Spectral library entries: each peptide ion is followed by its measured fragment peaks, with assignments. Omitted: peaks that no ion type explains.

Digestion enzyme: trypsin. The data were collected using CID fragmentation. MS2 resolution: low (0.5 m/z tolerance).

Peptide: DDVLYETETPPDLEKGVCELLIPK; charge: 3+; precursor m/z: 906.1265
(443.06,120) [b4]
(606.14,127) [b5]
(735.20,122) [b6]
(826.38,1000) [y15++]
(876.46,675) [y16++]
(941.43,121) [y17++]
(942.49,177) [b17-H2O++]
(951.46,154) [b17++]
(1056.19,483) [y19++]
(1066.35,366) [b9]
(1137.74,884) [y20++]
(1180.74,149) [b21++]
(1194.22,188) [y21++]
(1237.12,124) [b22++]
How sure: 0.99